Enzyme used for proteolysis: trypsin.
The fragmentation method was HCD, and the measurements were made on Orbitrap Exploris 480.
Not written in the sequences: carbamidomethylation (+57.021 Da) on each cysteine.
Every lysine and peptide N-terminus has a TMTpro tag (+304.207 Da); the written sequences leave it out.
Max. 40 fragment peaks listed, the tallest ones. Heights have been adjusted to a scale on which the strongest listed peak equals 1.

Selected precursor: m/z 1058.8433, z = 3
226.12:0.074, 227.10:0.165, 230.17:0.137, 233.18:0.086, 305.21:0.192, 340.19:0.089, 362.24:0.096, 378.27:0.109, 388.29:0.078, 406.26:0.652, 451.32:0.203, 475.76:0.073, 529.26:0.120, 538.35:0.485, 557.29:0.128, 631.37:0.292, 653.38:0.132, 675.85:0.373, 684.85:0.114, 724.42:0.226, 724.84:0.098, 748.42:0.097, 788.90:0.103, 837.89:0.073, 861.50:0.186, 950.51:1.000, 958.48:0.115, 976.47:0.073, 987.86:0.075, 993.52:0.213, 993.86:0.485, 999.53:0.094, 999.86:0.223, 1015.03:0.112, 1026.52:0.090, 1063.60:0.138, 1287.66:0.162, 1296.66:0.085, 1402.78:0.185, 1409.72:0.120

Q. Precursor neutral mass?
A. M = (m/z − 1.00728) × 3 = 3173.508 Da.

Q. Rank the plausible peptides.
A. TPQPCS(ph)RPAS(ph)PEPELLPEADSK [99%]

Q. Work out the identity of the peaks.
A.
950.51,y6
406.26,b1
538.35,y2
631.37,b3
724.42,y4
451.32,y1
305.21,cleaved tag
1402.78,y10
227.10,int(PE)
1063.60,y7
653.38,y3
557.29,b7-H3PO4++
378.27,a1
724.84,b10-H3PO4++
340.19,int(PEL)
226.12,int(PQ)
475.76,y6++
837.89,b12-H3PO4++

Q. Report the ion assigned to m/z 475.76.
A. The ion y6++ accounts for m/z 475.76: the last 6 residues (PEADSK), charge 2+.

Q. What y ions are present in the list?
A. y1, y2, y3, y4, y6, y7 and y10.

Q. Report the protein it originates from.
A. Kinesin-like protein KIF1A (KIF1A, Q12756), residues 1523 to 1544.